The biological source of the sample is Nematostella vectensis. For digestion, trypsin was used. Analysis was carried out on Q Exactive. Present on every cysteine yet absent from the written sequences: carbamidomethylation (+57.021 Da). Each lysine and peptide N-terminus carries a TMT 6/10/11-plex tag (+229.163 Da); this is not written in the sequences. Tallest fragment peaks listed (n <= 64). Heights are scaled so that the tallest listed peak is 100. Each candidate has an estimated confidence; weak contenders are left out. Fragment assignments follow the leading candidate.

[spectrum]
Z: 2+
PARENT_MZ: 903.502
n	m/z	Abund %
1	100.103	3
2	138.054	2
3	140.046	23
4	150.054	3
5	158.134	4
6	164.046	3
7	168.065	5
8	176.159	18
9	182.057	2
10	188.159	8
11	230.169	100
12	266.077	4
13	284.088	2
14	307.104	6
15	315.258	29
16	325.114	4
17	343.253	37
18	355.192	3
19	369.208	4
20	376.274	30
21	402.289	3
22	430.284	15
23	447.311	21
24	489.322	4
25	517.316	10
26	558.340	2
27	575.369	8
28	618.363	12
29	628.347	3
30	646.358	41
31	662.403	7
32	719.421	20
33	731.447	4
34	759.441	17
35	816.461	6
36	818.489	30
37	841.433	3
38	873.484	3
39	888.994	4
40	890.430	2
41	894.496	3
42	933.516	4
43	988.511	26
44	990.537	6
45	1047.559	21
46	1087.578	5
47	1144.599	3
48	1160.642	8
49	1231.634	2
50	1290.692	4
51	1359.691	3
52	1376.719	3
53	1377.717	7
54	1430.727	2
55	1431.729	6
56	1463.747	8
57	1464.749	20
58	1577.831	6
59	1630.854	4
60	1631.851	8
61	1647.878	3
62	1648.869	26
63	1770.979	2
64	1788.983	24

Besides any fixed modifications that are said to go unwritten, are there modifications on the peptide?
Modifications to report: none.

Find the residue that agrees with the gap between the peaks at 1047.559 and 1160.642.
Gap: 113.083 | Match: leucine or isoleucine (L/I) | Residue mass: 113.084

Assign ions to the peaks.
230.17 = cleaved tag | 646.36 = b4 | 343.25 = b1 | 818.49 = y6 | 376.27 = y1 | 315.26 = a1 | 988.51 = b8 | 1047.56 = y9 | 447.31 = y2 | 719.42 = y5 | 759.44 = b5 | 430.28 = b2 | 618.36 = a4 | 517.32 = b3 | 1160.64 = y10 | 1463.75 = y13 | 575.37 = y3 | 662.40 = y4 | 990.54 = y8 | 816.46 = b6 | 1087.58 = b9 | 933.52 = y7 | 731.45 = a5 | 489.32 = a3 | 873.48 = b7 | 402.29 = a2 | 1359.69 = b12 | 1144.60 = b10 | 894.50 = p-H2O++ | 628.35 = b4-H2O | 1376.72 = y12 | 558.34 = y3-NH3 | 1430.73 = b13 | 1231.63 = b11

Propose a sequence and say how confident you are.
ISSEIGGDVGSQAK (99%)